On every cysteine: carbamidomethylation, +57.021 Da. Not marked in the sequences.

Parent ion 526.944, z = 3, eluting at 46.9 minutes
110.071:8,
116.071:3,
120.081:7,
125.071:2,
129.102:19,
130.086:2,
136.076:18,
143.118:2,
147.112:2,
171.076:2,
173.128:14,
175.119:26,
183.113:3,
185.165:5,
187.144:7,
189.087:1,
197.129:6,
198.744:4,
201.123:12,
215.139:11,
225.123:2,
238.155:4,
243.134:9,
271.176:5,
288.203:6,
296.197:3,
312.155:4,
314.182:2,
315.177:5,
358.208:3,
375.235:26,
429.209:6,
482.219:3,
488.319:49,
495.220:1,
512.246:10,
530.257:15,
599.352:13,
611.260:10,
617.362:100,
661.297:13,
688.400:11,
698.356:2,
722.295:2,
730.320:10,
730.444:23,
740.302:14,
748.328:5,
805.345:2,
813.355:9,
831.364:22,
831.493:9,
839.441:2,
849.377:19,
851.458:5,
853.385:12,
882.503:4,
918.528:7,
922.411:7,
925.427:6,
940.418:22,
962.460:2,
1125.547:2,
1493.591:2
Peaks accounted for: [(175.119, "y1+ +R"), (288.203, "y2+ +L"), (375.235, "y3+ +S"), (488.319, "y4+ +L"), (617.362, "y5+ +E"), (730.444, "y6+ +I"), (831.493, "y7+ +T"), (918.528, "y8+ +S"), (314.182, "b3+ +KGQ"), (429.209, "b4+ +D"), (530.257, "b5+ +T"), (661.297, "b6+ +M"), (748.328, "b7+ +S"), (849.377, "b8+ +T"), (962.460, "b9+ +I"), (271.176, "y2-NH3+"), (358.208, "y3-NH3+"), (599.352, "y5-H2O+"), (512.246, "b5-H2O+"), (730.320, "b7-H2O+"), (831.364, "b8-H2O+"), (171.076, "internal ST-H2O"), (187.144, "internal TI-CO"), (189.087, "internal ST"), (197.129, "internal TI-H2O"), (215.139, "internal TI"), (225.123, "internal IE-H2O"), (243.134, "internal IE")]
Rank 1: KGQDTMSTIELSLR [firm]
PTMs: none
Calculated mass: 1577.8083 Da
Bond coverage: 11 of 13
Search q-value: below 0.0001
Measured neutral mass: 1577.810 Da
Further peaks fit a co-eluting peptide: ISIEEFCR/2 at m/z 527.26, with b2+ 201.123, y3+ 482.219, y4+ 611.260, y5+ 740.302, y6+ 853.385, y7+ 940.418

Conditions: The biological material was derived from Schistosoma mansoni. Experimental condition: material: esophageal fragment; time: adult, 45 days after mouse infection. The proteins underwent trypsin digestion.